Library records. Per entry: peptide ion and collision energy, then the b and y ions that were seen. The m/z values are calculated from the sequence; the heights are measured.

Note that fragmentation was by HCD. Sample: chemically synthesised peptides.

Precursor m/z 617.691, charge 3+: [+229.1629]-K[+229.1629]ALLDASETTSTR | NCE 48
175.119:500 [y1]
276.167:100 [y2]
294.218:370 [b1++]
329.736:490 [b2++]
363.199:90 [y3]
386.278:340 [b3++]
442.820:150 [b4++]
464.246:100 [y4]
500.334:1000 [b5++]
535.852:200 [b6++]
565.294:200 [y5]
579.368:130 [b7++]
587.428:160 [b1]
643.890:50 [b8++]
658.465:80 [b2]
694.337:50 [y6]
771.549:50 [b3]
781.369:100 [y7]
852.406:320 [y8]
967.433:60 [y9]
999.660:70 [b5]
1264.638:40 [y12]

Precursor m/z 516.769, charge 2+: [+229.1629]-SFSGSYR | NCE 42
175.119:1000 [y1]
317.202:240 [b1]
338.182:90 [y2]
464.271:140 [b2]
551.303:140 [b3]
569.268:90 [y5]
608.324:340 [b4]
695.356:420 [b5]
716.336:120 [y6]

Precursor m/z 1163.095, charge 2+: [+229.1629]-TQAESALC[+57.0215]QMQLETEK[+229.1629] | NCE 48
331.218:870 [b1]
376.276:510 [y1]
459.276:1000 [b2]
505.318:150 [y2]
530.314:530 [b3]
606.366:140 [y3]
659.356:790 [b4]
735.409:60 [y4]
746.388:690 [b5]
817.425:480 [b6]
930.509:160 [b7]
1090.540:50 [b8]
1107.592:40 [y7]

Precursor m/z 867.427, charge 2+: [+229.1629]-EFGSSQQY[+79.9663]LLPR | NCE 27
175.119:150 [y1]
272.172:1000 [y2]
359.213:800 [b1]
385.256:210 [y3]
498.340:90 [y4]
506.281:350 [b2]
563.303:160 [b3]
650.335:200 [b4]
737.367:90 [b5]
741.370:70 [y5]
865.425:160 [b6]
993.484:90 [b7]
1084.519:110 [y8]
1171.551:90 [y9]
1228.572:180 [y10]
1236.514:70 [b8]
1349.598:150 [b9]
1375.641:190 [y11]
1462.682:290 [b10]

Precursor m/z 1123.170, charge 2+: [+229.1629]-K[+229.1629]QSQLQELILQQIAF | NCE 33
166.086:20 [y1]
237.123:30 [y2]
478.266:20 [y4]
587.428:40 [b1]
650.885:510 [b7++]
707.427:1000 [b8++]
715.487:20 [b2]
763.969:830 [b9++]
802.519:10 [b3]
820.511:340 [b10++]
884.540:240 [b11++]
930.577:30 [b4]
948.570:170 [b12++]
1005.112:30 [b13++]
1040.630:10 [b14++]
1043.661:30 [b5]
1171.720:30 [b6]
1300.763:50 [b7]
1413.847:60 [b8]
1526.931:60 [b9]
1640.015:20 [b10]

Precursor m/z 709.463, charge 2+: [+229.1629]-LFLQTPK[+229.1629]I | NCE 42
343.254:700 [b1]
489.360:80 [y2]
490.323:620 [b2]
586.413:1000 [y3]
603.407:390 [b3]
643.915:70 [b7++]
687.460:340 [y4]
731.465:480 [b4]
815.519:120 [y5]
832.513:210 [b5]
928.603:90 [y6]
1075.671:110 [y7]

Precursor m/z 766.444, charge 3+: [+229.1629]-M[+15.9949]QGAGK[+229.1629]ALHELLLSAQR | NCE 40
175.119:1000 [y1]
303.178:120 [y2]
374.215:190 [y3]
377.206:90 [b1]
461.247:350 [y4]
524.305:90 [b6++]
533.804:70 [y9++]
559.823:140 [b7++]
574.331:390 [y5]
616.365:230 [b8++]
684.895:50 [b9++]
687.415:450 [y6]
749.416:90 [b10++]
800.499:810 [y7]
804.493:60 [y12++]
805.958:80 [b11++]
833.004:160 [y13++]
862.500:70 [b12++]
868.523:150 [y14++]
897.033:300 [y15++]
929.541:730 [y8]
961.063:240 [y16++]
962.558:60 [b14++]
1066.600:780 [y9]
1118.639:60 [b7]
1179.684:350 [y10]
1250.722:350 [y11]
1924.109:40 [b14]

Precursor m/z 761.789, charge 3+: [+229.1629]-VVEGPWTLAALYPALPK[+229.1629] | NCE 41
237.168:20 [y2++]
329.239:60 [b1]
376.276:160 [y1]
428.307:80 [b2]
473.328:1000 [y2]
557.350:110 [b3]
586.413:110 [y3]
614.371:290 [b4]
657.450:60 [y4]
711.424:10 [b5]
754.502:320 [y5]
897.503:120 [b6]
917.566:30 [y6]
998.551:120 [b7]
1111.635:20 [b8]
1182.672:30 [b9]
1253.709:30 [b10]